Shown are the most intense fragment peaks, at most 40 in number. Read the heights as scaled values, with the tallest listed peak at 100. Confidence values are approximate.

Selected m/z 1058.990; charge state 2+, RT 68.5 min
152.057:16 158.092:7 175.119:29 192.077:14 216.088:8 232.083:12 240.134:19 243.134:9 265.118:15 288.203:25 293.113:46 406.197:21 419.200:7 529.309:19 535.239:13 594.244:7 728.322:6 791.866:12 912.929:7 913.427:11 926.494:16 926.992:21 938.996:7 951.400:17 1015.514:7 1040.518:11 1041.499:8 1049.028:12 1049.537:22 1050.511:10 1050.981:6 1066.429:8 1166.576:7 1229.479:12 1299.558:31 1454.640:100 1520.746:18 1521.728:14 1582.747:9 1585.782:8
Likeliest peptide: YELEKPKYDVEEC[Carbamidomethyl]MQR - 99%
Modifications: carbamidomethylation on C13 | Calculated mass: 2115.9605 Da | Backbone bonds with an ion: 8 of 15 | Protein: DNA-directed RNA polymerase subunit beta (rpoB, Q5LMQ5) | Residues: 77-92 | Precursor neutral mass: 2115.965 Da | Stretches of unproven order: Y1-E2, P6-Y8, V10-E12, C13-Q15
Ions assigned: 175.12 y1+ +R; 594.24 y4+ +C[Carbamidomethyl]MQ; 951.40 y7+ +VEE; 1066.43 y8+ +D; 1454.64 y11+ +PKY; 1582.75 y12+ +K; 791.87 y12++; 912.93 y14++ +LE; 293.11 b2+ +YE; 406.20 b3+ +L; 535.24 b4+ +E; 1166.58 b9+; 158.09 y1-NH3+; 265.12 a2+; 243.13 int(EL); 913.43 y14++ isotope

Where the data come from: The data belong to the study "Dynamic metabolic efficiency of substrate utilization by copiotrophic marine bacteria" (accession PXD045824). Species listed for the study: Alteromonas macleodii and Ruegeria pomeroyi DSS-3. Sample details: strain: DSS-3; material: cells; medium: glucose + acetate. Proteolysis was carried out with trypsin. Acquisition was done on Orbitrap Fusion.